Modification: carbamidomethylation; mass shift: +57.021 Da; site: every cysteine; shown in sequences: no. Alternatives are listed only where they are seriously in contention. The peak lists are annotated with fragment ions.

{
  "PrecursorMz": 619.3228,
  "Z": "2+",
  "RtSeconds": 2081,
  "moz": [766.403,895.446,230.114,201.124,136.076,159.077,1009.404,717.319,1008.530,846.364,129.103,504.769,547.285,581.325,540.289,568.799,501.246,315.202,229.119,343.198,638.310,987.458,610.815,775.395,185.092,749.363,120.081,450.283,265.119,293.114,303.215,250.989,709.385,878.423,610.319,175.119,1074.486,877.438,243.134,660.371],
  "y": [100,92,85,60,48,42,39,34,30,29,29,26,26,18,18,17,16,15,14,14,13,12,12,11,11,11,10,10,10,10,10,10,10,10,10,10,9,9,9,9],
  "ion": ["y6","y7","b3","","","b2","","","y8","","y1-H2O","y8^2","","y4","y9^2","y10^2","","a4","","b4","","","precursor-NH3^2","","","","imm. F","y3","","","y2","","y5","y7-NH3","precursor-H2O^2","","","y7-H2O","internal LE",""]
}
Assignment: TGALEGQMFRK
Confidence in the match: 99%
Elemental formula: C53H88N16O16S; Calculated monoisotopic mass: 1236.6285 Da; Share of listed intensity explained: 60%; Order not shown by the fragments: R10-K11

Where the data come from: organism=Homo sapiens. Peptides were fragmented with HCD.